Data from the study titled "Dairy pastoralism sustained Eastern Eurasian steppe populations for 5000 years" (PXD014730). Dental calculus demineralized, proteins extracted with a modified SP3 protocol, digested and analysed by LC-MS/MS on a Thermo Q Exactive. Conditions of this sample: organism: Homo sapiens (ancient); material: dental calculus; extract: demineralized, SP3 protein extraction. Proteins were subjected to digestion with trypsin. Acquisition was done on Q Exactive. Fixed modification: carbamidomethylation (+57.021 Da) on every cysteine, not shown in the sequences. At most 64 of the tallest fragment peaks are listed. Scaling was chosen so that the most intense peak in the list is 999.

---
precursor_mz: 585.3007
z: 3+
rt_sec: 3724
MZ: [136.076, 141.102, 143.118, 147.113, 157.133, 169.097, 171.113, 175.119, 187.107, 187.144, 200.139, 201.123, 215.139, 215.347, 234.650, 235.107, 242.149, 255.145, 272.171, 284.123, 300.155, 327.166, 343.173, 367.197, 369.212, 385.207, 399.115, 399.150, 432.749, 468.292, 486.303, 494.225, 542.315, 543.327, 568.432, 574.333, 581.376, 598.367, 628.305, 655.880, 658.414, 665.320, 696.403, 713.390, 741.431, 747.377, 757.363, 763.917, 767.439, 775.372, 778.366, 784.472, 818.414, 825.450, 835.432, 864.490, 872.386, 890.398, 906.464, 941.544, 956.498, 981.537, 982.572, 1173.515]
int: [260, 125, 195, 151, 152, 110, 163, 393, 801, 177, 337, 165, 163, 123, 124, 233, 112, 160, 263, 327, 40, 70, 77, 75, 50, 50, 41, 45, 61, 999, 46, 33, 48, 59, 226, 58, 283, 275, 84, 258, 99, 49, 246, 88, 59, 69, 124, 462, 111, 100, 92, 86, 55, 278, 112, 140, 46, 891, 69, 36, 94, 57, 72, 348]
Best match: ADRPTSFDPADIPVPR (confidence 99%)
PTMs: none
Theoretical neutral mass: 1752.8795 Da
Precursor mass error: +0.4 ppm
Cleavages seen: 10 of 15
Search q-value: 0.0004
Neutral mass: 1752.880 Da
Stretches of unproven order: A1-R3, P4-S6, P13-V14
Fragment matches: [(175.119, "y1 +R"), (272.171, "y2 +P"), (468.292, "y4 +PV"), (234.650, "y4(2+)"), (581.376, "y5 +I"), (696.403, "y6 +D"), (767.439, "y7 +A"), (864.490, "y8 +P"), (432.749, "y8(2+)"), (343.173, "b3 +ADR"), (628.305, "b6 +PTS"), (775.372, "b7 +F"), (890.398, "b8 +D"), (494.225, "b9(2+) +P"), (1173.515, "b11 +AD"), (255.145, "y2-NH3"), (757.363, "b7-H2O"), (872.386, "b8-H2O"), (747.377, "a7"), (141.102, "PA-CO internal"), (169.097, "PA internal"), (235.107, "SF internal"), (284.123, "DPA internal"), (300.155, "ADI internal"), (399.150, "DPAD internal")]